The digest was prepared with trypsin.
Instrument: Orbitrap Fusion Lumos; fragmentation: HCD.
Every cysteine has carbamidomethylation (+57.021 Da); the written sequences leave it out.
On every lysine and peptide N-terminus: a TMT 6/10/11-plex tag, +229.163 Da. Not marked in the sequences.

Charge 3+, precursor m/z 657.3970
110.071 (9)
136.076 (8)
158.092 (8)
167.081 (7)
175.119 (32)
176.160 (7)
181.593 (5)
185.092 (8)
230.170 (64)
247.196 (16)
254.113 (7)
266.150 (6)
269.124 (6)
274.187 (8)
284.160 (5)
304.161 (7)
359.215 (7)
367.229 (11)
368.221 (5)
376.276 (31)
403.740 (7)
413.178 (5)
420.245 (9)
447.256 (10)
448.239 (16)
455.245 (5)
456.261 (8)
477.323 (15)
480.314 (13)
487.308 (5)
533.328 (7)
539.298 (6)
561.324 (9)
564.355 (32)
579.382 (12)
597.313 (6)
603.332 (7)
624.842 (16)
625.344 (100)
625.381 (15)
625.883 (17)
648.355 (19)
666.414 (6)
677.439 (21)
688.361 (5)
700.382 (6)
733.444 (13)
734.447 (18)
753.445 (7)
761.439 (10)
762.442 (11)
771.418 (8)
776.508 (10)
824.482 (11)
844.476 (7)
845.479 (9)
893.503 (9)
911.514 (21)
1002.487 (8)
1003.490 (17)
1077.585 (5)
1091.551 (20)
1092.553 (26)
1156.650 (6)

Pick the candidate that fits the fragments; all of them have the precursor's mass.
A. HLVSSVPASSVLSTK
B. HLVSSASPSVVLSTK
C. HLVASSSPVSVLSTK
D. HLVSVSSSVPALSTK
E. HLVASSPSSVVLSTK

HLVSSASPSVVLSTK, candidate B.

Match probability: 99%
Assignments: 230.170 cleaved tag | 564.355 y3 | 376.276 y1 | 911.514 b7 | 677.439 y4 | 477.323 y2 | 480.314 b2 | 579.382 b3 | 367.229 b1 | 824.482 b6 | 776.508 y5 | 447.256 b7-H2O++ | 110.071 immonium H | 893.503 b7-H2O | 456.261 b7++ | 753.445 b5 | 403.740 b6-H2O++ | 666.414 b4 | 539.298 b9-H2O++ | 266.150 internal PSV-H2O | 284.160 internal PSV | 368.221 b5-H2O++ | 1077.585 b9-H2O